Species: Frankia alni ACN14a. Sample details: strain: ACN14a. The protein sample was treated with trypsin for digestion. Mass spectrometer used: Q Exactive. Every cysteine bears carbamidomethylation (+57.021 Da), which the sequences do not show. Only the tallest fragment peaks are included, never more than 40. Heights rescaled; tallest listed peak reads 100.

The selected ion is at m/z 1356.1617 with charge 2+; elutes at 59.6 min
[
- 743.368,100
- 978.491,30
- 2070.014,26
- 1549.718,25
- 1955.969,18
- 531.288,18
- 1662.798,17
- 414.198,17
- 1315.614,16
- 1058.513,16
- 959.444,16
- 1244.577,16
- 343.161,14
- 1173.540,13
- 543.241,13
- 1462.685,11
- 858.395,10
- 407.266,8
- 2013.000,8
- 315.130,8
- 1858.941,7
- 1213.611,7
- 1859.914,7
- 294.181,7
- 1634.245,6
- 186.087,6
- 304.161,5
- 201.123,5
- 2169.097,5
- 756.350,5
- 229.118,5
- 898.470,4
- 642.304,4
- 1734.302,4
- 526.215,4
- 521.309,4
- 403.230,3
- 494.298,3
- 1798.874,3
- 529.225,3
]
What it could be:
1. DINAEVGGPPVLSFAADVTDPDQVER, near certain
Modifications: none
Chemical formula: C117H183N31O43
Mass error: +0.1 ppm
Share of listed intensity explained: 91%
Bond coverage: 20 of 25
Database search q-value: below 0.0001
Protein: 3-oxacyl-ACP reductase (FRAAL0883, Q0RSB4)
Residues: 39-64
Stretches of unproven order: D1-I2, P9-V11, P21-D22, E25-R26
Annotation:
[
- 743.368,100 "y6"
- 978.491,30 "y18(2+)"
- 2070.014,26 "y20"
- 1549.718,25 "y14"
- 1955.969,18 "y18"
- 531.288,18 "y4"
- 1662.798,17 "y15"
- 414.198,17 "b4"
- 1315.614,16 "y12"
- 1058.513,16 "y9"
- 959.444,16 "y8"
- 1244.577,16 "y11"
- 343.161,14 "b3"
- 1173.540,13 "y10"
- 543.241,13 "b5"
- 1462.685,11 "y13"
- 858.395,10 "y7"
- 407.266,8 "internal PPVL"
- 2013.000,8 "y19"
- 315.130,8 "internal NAE"
- 1858.941,7 "n/a"
- 1213.611,7 "n/a"
- 1859.914,7 "n/a"
- 294.181,7 "internal PPV"
- 1634.245,6 "n/a"
- 186.087,6 "internal NA"
- 304.161,5 "y2"
- 201.123,5 "a2"
- 2169.097,5 "y21"
- 756.350,5 "b8"
- 229.118,5 "b2"
- 898.470,4 "n/a"
- 642.304,4 "b6"
- 1734.302,4 "n/a"
- 526.215,4 "b5-NH3"
- 521.309,4 "n/a"
- 403.230,3 "y3"
- 494.298,3 "internal PPVLS"
- 1798.874,3 "n/a"
- 529.225,3 "n/a"
]